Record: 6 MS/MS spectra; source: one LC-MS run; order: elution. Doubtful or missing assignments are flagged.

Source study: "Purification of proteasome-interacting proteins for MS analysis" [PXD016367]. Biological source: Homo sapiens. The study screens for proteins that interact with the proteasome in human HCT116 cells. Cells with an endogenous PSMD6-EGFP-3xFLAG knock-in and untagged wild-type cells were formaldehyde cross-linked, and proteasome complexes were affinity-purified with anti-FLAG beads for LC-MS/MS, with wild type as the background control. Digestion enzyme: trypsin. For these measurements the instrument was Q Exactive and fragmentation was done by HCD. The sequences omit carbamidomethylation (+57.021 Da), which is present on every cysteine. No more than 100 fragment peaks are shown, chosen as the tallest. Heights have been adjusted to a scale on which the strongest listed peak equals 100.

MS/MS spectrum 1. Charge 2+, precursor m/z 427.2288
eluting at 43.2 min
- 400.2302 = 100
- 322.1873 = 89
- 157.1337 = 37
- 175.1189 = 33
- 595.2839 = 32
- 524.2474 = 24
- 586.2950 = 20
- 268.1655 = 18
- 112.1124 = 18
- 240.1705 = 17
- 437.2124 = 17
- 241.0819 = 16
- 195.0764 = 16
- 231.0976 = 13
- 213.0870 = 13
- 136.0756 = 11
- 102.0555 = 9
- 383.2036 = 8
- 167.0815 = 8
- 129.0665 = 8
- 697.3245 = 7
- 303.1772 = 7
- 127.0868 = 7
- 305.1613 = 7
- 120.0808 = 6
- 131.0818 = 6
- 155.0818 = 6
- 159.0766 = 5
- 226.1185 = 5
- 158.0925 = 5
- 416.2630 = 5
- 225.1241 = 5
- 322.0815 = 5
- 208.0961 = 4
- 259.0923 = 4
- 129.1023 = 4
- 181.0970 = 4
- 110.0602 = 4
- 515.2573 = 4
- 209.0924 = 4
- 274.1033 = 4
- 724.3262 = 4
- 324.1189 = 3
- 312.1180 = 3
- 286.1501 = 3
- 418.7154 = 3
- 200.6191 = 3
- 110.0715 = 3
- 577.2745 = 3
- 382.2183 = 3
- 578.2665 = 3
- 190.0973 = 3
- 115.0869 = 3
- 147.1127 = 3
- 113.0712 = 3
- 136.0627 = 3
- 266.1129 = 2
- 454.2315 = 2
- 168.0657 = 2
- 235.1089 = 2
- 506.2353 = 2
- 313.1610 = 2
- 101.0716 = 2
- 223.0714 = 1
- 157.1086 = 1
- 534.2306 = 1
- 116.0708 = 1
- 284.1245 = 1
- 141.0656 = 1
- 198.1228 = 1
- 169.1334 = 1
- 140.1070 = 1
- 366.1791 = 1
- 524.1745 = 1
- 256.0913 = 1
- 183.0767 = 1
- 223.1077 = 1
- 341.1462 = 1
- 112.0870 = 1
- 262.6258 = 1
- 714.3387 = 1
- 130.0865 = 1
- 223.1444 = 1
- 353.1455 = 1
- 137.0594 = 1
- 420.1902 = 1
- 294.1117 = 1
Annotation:
Imm-Q	101.0716
Imm-R-NH3	112.0870
a1	112.1124
b1	140.1070
y1-H2O	157.1086
y1-NH3	158.0925
y1	175.1189
a2	240.1705
b2	268.1655
int(ADP)	284.1245
y2-NH3	286.1501
y2	303.1772
int(DPQ)	341.1462
y3-H2O	382.2183
y3-NH3	383.2036
y3	400.2302
parent-NH3 2+	418.7154
b4	454.2315
y4	515.2573
y5	586.2950
y6-NH3	697.3245
Assignment: (+26)-LQADPQR
Conf.: probable
Modifications: an acetaldehyde adduct on the N-terminus; Cleavages seen: 6 of 6

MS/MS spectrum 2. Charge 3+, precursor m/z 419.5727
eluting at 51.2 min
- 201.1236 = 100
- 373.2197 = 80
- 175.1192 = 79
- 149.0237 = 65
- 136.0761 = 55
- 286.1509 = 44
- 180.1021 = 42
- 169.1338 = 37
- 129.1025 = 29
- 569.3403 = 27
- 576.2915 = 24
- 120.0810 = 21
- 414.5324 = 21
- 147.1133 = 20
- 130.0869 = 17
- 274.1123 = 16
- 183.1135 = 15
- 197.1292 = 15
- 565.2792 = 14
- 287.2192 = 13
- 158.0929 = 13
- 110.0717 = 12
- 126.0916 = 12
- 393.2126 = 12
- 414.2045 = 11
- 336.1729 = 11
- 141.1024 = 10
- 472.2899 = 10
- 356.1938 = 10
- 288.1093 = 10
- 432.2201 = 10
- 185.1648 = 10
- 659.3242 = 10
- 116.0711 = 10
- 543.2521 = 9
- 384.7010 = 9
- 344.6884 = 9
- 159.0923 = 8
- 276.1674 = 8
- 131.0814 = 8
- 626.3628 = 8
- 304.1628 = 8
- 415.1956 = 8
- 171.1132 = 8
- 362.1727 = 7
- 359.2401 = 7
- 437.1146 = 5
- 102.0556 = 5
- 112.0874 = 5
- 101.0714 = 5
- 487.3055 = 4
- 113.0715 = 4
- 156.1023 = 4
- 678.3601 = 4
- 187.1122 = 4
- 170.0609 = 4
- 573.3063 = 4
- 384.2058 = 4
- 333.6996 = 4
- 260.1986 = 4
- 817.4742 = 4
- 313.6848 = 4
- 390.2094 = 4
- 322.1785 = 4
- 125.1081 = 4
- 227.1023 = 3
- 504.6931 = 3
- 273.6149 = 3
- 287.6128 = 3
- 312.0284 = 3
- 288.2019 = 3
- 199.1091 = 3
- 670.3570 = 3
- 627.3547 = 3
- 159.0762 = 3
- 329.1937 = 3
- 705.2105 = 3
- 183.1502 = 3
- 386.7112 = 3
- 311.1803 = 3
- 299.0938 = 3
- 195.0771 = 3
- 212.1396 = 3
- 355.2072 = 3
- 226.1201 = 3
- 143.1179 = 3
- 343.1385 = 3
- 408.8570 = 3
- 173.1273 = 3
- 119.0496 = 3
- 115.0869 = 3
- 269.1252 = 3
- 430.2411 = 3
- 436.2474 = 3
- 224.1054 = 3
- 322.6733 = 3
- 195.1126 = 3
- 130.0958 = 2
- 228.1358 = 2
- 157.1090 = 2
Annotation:
Imm-E	102.0556
Imm-R-NH3	112.0874
Imm-Y	136.0761
b2-H2O 2+	141.1024
a1	143.1179
y1-H2O	157.1090
y1-NH3	158.0929
b1	171.1132
y1	175.1192
y3 2+	187.1122
y4-NH3 2+	228.1358
y2	276.1674
y6 2+	333.6996
b5-NH3 2+	336.1729
b5 2+	344.6884
y3-H2O	355.2072
y3-NH3	356.1938
y3	373.2197
b6-H2O 2+	384.2058
b6-NH3 2+	384.7010
b6 2+	393.2126
y4	472.2899
y5	569.3403
b4-H2O	573.3063
b5-H2O	670.3570
Assignment: (ac)-KKYEPPVPTR
Conf.: uncertain
Close rivals: KK(ac)YEPPVPTR [outside chance]; K(ac)KYEPPVPTR [outside chance]

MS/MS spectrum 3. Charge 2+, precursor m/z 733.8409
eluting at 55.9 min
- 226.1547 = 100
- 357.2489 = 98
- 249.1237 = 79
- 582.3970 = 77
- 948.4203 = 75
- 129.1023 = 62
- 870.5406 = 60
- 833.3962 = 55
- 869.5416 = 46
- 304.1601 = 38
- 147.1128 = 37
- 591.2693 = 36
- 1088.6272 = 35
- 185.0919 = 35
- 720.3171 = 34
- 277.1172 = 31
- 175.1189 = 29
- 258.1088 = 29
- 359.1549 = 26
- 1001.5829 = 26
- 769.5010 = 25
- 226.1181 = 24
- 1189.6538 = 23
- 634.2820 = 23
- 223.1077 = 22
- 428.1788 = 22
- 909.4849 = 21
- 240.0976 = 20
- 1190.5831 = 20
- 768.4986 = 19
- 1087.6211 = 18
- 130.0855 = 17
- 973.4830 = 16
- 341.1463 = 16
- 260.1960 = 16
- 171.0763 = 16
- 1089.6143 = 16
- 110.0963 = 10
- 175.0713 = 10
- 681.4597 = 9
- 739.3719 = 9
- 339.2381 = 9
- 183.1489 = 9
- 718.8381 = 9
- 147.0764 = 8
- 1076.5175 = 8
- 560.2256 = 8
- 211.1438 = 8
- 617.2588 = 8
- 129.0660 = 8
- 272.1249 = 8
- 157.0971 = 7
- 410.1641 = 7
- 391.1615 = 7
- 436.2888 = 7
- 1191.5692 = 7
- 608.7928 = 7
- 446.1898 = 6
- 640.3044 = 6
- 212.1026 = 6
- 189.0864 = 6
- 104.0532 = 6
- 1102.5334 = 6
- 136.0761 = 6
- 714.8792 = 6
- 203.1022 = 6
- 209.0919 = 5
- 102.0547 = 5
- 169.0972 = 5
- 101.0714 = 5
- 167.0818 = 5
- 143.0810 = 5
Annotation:
Imm-E	102.0547
Imm-Y	136.0761
y1	175.1189
a2	249.1237
b2	277.1172
y2	304.1601
b3	391.1615
y5	591.2693
b5-NH3	617.2588
b5	634.2820
y6	720.3171
y7	833.3962
y8	948.4203
y9	1076.5175
Assignment: (+26)-SYNKDLESAEER
Conf.: probable
Modifications: an acetaldehyde adduct on the N-terminus; Cleavages seen: 8 of 11

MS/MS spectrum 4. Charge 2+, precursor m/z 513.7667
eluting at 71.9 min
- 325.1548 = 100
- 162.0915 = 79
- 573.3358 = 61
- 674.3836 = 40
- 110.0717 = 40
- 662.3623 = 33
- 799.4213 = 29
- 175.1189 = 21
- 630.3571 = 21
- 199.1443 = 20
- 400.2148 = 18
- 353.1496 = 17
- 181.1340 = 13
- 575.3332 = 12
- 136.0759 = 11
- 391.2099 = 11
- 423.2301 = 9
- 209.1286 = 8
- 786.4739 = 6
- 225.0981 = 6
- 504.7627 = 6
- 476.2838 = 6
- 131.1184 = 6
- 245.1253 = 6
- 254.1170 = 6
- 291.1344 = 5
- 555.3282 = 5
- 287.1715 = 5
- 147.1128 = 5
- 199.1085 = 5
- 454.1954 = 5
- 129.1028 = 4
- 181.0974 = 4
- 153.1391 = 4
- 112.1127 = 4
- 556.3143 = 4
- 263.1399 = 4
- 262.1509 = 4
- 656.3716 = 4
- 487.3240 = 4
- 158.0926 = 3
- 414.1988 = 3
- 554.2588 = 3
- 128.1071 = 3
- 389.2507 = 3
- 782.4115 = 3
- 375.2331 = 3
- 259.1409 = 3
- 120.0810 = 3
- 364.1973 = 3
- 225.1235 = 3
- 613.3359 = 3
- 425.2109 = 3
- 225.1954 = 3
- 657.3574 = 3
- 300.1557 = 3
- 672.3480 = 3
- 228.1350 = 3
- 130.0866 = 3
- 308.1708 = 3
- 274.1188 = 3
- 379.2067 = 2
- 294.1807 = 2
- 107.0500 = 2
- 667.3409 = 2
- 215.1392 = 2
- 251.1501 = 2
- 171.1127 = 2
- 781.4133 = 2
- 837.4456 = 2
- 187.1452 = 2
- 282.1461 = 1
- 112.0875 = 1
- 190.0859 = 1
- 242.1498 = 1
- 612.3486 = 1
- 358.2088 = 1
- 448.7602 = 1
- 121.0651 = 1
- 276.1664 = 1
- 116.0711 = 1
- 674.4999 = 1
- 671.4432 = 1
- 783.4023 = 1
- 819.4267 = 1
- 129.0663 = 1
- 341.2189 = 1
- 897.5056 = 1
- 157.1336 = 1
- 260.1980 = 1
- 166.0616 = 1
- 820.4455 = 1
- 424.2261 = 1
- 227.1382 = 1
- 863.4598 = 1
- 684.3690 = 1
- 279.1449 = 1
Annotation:
Imm-R-NH3	112.0875
Imm-Y	136.0759
y1-NH3	158.0926
a1	162.0915
int(TP-CO)	171.1127
y1	175.1189
int(TP-H2O)	181.0974
int(TI-CO)	187.1452
b1	190.0859
int(TP)	199.1085
int(TI)	215.1392
y2-NH3	245.1253
y2	262.1509
int(TPT-H2O)	282.1461
y5 2+	287.1715
int(TPT)	300.1557
a2	325.1548
b2	353.1496
y3-NH3	358.2088
y3	375.2331
b3	454.1954
y4	476.2838
parent-H2O 2+	504.7627
y5-H2O	555.3282
y5-NH3	556.3143
y5	573.3358
y6-H2O	656.3716
y6-NH3	657.3574
y6	674.3836
y7	837.4456
Assignment: (+26)-YYTPTISR
Conf.: probable
Modifications: an acetaldehyde adduct on the N-terminus; Cleavages seen: 7 of 7

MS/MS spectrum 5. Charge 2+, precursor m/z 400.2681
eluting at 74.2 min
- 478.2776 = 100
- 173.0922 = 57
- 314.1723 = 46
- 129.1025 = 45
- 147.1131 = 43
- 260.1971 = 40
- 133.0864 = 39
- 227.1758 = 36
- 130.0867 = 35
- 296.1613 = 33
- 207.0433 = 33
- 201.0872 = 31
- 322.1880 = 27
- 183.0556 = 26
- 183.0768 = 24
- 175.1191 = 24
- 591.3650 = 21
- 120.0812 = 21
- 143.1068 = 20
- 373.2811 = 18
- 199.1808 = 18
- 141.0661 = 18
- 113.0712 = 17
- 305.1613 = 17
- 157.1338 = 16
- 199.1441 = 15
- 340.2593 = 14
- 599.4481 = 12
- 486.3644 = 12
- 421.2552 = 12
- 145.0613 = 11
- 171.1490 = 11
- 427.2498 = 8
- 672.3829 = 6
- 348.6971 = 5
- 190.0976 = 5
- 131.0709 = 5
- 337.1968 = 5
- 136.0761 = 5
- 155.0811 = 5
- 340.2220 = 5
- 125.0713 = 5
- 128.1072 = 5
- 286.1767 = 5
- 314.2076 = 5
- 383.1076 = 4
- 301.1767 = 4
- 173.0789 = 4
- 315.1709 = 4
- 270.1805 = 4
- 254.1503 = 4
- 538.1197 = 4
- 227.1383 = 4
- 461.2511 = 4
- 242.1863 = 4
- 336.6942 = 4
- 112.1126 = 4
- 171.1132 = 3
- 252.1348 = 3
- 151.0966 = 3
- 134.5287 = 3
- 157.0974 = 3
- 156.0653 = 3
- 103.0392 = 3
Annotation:
y1-H2O	129.1025
y1-NH3	130.0867
y1	147.1131
a2	173.0922
b2-H2O	183.0768
b2	201.0872
y2-H2O	242.1863
y2	260.1971
a3	286.1767
b3-H2O	296.1613
b3	314.1723
int(SLI)	314.2076
int(LII)	340.2593
y3	373.2811
y4	486.3644
y5	599.4481
Assignment: (+26)-SSLIILK
Conf.: probable
Modifications: an acetaldehyde adduct on the N-terminus; Cleavages seen: 5 of 6

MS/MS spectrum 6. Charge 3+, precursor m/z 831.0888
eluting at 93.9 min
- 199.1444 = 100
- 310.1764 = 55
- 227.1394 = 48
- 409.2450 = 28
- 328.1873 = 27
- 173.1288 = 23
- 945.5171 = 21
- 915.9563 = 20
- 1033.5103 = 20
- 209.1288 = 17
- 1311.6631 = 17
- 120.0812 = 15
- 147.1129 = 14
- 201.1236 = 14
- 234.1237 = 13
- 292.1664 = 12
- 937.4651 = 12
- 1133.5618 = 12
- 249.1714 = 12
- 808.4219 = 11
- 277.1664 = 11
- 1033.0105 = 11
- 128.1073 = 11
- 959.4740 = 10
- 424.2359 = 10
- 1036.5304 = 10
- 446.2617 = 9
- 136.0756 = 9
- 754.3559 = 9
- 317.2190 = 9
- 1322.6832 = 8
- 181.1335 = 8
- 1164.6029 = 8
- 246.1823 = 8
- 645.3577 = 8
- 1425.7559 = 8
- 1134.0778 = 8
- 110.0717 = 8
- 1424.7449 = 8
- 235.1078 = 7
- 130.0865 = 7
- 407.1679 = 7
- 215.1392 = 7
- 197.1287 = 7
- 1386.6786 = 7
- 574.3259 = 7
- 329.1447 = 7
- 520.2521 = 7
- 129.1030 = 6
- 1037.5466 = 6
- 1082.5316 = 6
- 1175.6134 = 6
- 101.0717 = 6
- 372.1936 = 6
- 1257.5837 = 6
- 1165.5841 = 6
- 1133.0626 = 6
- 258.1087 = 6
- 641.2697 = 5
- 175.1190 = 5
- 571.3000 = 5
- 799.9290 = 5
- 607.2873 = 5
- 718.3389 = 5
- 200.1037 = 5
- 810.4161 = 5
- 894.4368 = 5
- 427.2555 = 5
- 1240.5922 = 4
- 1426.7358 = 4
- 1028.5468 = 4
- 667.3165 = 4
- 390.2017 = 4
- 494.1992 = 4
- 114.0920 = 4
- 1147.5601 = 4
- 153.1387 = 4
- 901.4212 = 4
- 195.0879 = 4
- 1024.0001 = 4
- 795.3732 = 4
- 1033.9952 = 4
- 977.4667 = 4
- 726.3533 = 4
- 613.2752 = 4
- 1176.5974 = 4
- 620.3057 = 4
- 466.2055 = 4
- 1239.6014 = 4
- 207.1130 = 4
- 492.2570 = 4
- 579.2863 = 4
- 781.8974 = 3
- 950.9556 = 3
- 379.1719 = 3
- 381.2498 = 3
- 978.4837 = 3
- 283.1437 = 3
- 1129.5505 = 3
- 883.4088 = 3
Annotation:
Imm-Q	101.0717
Imm-H	110.0717
Imm-F	120.0812
y1-H2O	129.1030
y1-NH3	130.0865
Imm-Y	136.0756
y1	147.1129
int(TV-CO)	173.1288
int(GH)	195.0879
int(IT-H2O)	197.1287
a2	199.1444
int(AQ)	200.1037
int(TV)	201.1236
int(FS-CO)	207.1130
b2-H2O	209.1288
int(IT)	215.1392
b2	227.1394
int(FS)	235.1078
y2	246.1823
int(QE)	258.1087
b3-H2O	310.1764
y3	317.2190
b3	328.1873
int(AQE)	329.1447
int(PDGH)	407.1679
b4-H2O	409.2450
b4	427.2555
y4	446.2617
int(PDGHL)	520.2521
b5	574.3259
y6	645.3577
int(PDGHLF)	667.3165
y7	808.4219
y16 2+	915.9563
y8	937.4651
b17-NH3 2+	950.9556
b17 2+	959.4740
y18-H2O 2+	1024.0001
y18 2+	1033.0105
y18 2+ 13C	1033.5103
y9	1036.5304
y19 2+	1082.5316
y20 2+	1133.0626
y20 2+ 13C	1133.5618
y10-NH3	1147.5601
y11	1311.6631
y12	1424.7449
y12 13C	1425.7559
Assignment: (ac)-AITVFSPDGHLFQVEYAQEAVK
Conf.: probable
Modifications: acetylation on the N-terminus; Cleavages seen: 16 of 21